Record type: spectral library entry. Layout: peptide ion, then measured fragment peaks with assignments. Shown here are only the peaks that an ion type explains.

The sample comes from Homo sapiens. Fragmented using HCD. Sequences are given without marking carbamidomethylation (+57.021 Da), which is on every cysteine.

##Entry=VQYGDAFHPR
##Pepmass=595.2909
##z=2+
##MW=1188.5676
Ion m/z & RelativeIntensity & Annotation \\
962.447 & 100 & y(8) \\
799.383 & 36 & y(7) \\
228.134 & 34 & b(2) \\
627.336 & 26 & y(5) \\
272.171 & 23 & y(2) \\
211.107 & 16 & b(2)-NH3 \\
536.751 & 15 & y(9)-H2O++ \\
537.246 & 14 & y(9)-NH3++ \\
409.229 & 8 & y(3) \\
556.300 & 7 & y(4) \\
481.727 & 6 & y(8)++ \\
1073.479 & 6 & y(9)-NH3 \\
742.362 & 6 & y(6) \\
175.119 & 4 & y(1) \\
945.417 & 4 & y(8)-NH3 \\
136.075 & 3 & imm Y \\
391.198 & 3 & b(3) \\
1090.514 & 3 & y(9) \\
200.139 & 2 & a(2) \\
110.072 & 2 & imm H \\
545.754 & 2 & y(9)++ \\
918.405 & 2 & b(8) \\
890.417 & 2 & a(8) \\
ID confidence: near certain

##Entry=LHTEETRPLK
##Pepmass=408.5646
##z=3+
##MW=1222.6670
Ion m/z & RelativeIntensity & Annotation \\
370.871 & 100 & y(9)+++ \\
251.152 & 91 & b(2) \\
487.273 & 76 & y(8)++ \\
307.705 & 48 & y(5)++ \\
129.103 & 43 & y(1)-H2O \\
743.446 & 41 & y(6) \\
110.072 & 40 & imm H \\
482.749 & 35 & b(8)++ \\
555.804 & 33 & y(9)++ \\
130.087 & 31 & y(1)-NH3 \\
402.896 & 29 & precursor-H2O+++ iso1 \\
402.562 & 27 & precursor-H2O+++ \\
147.114 & 26 & y(1) \\
203.104 & 26 & TE-CO internal \\
223.157 & 23 & a(2) \\
546.799 & 22 & y(9)-H2O++ \\
539.294 & 19 & b(9)++ \\
530.286 & 18 & b(9)-H2O++ \\
614.404 & 16 & y(5) \\
872.490 & 15 & y(7) \\
231.100 & 15 & TE internal \\
473.744 & 14 & b(8)-H2O++ \\
357.252 & 13 & y(3) \\
427.743 & 10 & y(7)-H2O++ \\
239.115 & 10 & HT internal \\
434.221 & 7 & b(7)++ \\
425.222 & 6 & b(7)-H2O++ \\
352.201 & 5 & b(3) \\
213.089 & 4 & TE-H2O internal \\
468.295 & 4 & TRPL internal \\
725.442 & 4 & y(6)-H2O \\
610.287 & 4 & b(5) \\
437.251 & 4 & y(7)++ iso1 \\
436.747 & 4 & y(7)++ \\
478.268 & 4 & y(8)-H2O++ \\
ID confidence: near certain

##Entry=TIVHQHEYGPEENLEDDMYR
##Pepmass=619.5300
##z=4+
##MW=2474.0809
Ion m/z & RelativeIntensity & Annotation \\
699.280 & 100 & y(5) \\
828.322 & 82 & y(6) \\
767.853 & 68 & b(13)++ \\
646.310 & 59 & b(11)++ \\
710.831 & 46 & b(12)++ \\
584.253 & 38 & y(4) \\
469.226 & 34 & y(3) \\
533.262 & 28 & b(9)++ \\
338.184 & 20 & y(2) \\
187.145 & 20 & a(2) \\
215.140 & 19 & b(2) \\
1008.497 & 18 & b(8) \\
1065.518 & 16 & b(9) \\
810.307 & 16 & y(6)-H2O \\
136.076 & 15 & imm Y \\
175.120 & 14 & y(1) \\
845.429 & 13 & b(7) \\
941.404 & 12 & y(7) \\
759.340 & 11 & b(13)-NH3++ \\
811.300 & 10 & y(6)-NH3 \\
581.788 & 9 & b(10)++ \\
110.072 & 9 & imm H \\
701.827 & 8 & b(12)-H2O++ \\
356.147 & 8 & PEE internal \\
227.104 & 8 & PE internal \\
284.125 & 7 & GPE internal \\
758.846 & 7 & b(13)-H2O++ \\
716.391 & 7 & b(6) \\
321.157 & 6 & y(2)-NH3 \\
702.317 & 6 & b(12)-NH3++ \\
451.269 & 5 & b(4) \\
579.329 & 5 & b(5) \\
413.168 & 5 & GPEE internal \\
681.271 & 5 & y(5)-H2O \\
ID confidence: near certain

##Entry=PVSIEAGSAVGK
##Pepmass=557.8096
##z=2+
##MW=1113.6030
Ion m/z & RelativeIntensity & Annotation \\
918.490 & 100 & y(10) \\
169.134 & 80 & a(2) \\
197.129 & 47 & b(2) \\
718.373 & 28 & y(8) \\
589.332 & 23 & y(7) \\
284.161 & 21 & b(3) \\
204.135 & 15 & y(2) \\
518.294 & 14 & y(6) \\
831.458 & 13 & y(9) \\
379.234 & 9 & b(4)-H2O \\
266.150 & 8 & b(3)-H2O \\
1017.556 & 8 & y(11) \\
129.103 & 6 & y(1)-H2O \\
303.203 & 5 & y(3) \\
369.251 & 5 & a(4) \\
397.245 & 5 & b(4) \\
526.287 & 5 & b(5) \\
700.366 & 4 & y(8)-H2O \\
186.124 & 4 & y(2)-H2O \\
461.273 & 3 & y(5) \\
597.324 & 3 & b(6) \\
900.480 & 3 & y(10)-H2O \\
187.108 & 3 & y(2)-NH3 \\
374.241 & 3 & y(4) \\
173.129 & 3 & SI-CO internal \\
548.802 & 3 & precursor-H2O++ \\
201.124 & 2 & SI internal \\
147.113 & 2 & y(1) \\
508.278 & 2 & b(5)-H2O \\
130.086 & 2 & y(1)-NH3 \\
812.420 & 2 & b(9) \\
794.408 & 2 & b(9)-H2O \\
330.166 & 1 & SIE internal \\
901.463 & 1 & y(10)-NH3 \\
ID confidence: near certain

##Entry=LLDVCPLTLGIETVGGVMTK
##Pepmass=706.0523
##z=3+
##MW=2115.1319
Ion m/z & RelativeIntensity & Annotation \\
592.313 & 100 & y(6) \\
792.430 & 53 & y(8) \\
921.473 & 49 & y(9) \\
691.381 & 33 & y(7) \\
379.201 & 32 & y(3) \\
199.181 & 31 & a(2) \\
342.203 & 30 & b(3) \\
248.161 & 26 & y(2) \\
1091.579 & 23 & y(11) \\
535.291 & 22 & y(5) \\
227.176 & 18 & b(2) \\
601.302 & 17 & b(5) \\
294.181 & 16 & PLT-H2O internal \\
371.175 & 16 & CPL internal \\
1082.596 & 16 & b(10) \\
903.463 & 16 & y(9)-H2O \\
894.477 & 14 & b(8)-H2O \\
912.491 & 12 & b(8) \\
312.192 & 12 & PLT internal \\
147.113 & 11 & y(1) \\
214.119 & 11 & VGG internal \\
187.108 & 11 & DV-CO internal \\
375.134 & 10 & DVC internal \\
1073.565 & 9 & y(11)-H2O \\
413.280 & 9 & a(4) \\
441.272 & 9 & b(4) \\
215.139 & 8 & LT internal \\
173.129 & 8 & TV-CO internal \\
1034.558 & 8 & y(10) \\
215.104 & 8 & DV internal \\
478.269 & 8 & y(4) \\
488.218 & 8 & LDVC internal \\
811.440 & 8 & b(7) \\
183.150 & 8 & PL-CO internal \\
574.305 & 8 & y(6)-H2O \\
698.355 & 7 & b(6) \\
211.144 & 7 & PL internal \\
171.113 & 7 & LG internal \\
1204.660 & 7 & y(12) \\
904.453 & 7 & y(9)-NH3 \\
1064.586 & 6 & b(10)-H2O \\
187.144 & 6 & LT-CO internal \\
1305.709 & 6 & y(13) \\
230.150 & 6 & y(2)-H2O \\
472.226 & 5 & CPLT internal \\
201.124 & 5 & TV internal \\
233.095 & 5 & MT internal \\
260.107 & 5 & VC internal \\
315.167 & 5 & TVGG internal \\
ID confidence: near certain